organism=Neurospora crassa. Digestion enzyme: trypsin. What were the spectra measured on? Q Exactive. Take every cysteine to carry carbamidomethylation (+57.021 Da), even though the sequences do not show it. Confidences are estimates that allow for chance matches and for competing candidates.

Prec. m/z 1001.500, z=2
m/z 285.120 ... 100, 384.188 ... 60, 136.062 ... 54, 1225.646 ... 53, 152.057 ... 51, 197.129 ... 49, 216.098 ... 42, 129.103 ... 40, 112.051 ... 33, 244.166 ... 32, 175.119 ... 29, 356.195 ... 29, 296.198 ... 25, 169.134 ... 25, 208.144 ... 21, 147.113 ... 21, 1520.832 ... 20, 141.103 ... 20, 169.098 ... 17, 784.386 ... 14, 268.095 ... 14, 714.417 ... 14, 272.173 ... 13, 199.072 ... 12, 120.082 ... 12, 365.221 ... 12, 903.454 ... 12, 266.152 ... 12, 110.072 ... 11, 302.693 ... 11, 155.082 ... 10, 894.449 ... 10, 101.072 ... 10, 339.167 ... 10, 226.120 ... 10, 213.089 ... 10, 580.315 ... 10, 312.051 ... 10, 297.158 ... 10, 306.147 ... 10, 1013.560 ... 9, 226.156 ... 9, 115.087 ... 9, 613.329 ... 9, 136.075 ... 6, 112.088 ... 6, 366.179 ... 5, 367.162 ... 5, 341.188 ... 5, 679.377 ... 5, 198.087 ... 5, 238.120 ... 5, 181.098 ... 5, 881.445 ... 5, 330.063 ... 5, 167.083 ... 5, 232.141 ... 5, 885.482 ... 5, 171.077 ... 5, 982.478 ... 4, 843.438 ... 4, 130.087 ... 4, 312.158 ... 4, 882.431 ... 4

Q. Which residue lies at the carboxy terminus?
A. K, that is, lysine.

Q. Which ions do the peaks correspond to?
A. b3-H3PO4 at 285.120 | b4-H3PO4 at 384.188 | y12 at 1225.646 | b2 at 216.098 | y1-H2O at 129.103 | y2 at 244.166 | int VPV at 296.198 | y1 at 147.113 | y15 at 1520.832 | y7 at 714.417 | b2-NH3 at 199.072 | imm(Q) at 101.072 | b6-H3PO4 at 580.315 | y10 at 1013.560 | y2-H2O at 226.156 | y12^2+ at 613.329 | b7-H3PO4 at 679.377 | b2-H2O at 198.087 | y1-NH3 at 130.087 | int VPD at 312.158

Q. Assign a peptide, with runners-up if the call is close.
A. SQS[+79.9663]VPVVPDVAEGSKPTPK
Estimated confidence: 0.95

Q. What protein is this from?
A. Uncharacterized protein (NCU04053, Q7RZG3), residues 779 to 797.

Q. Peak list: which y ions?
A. y1, y2, y7, y10, y12 and y15.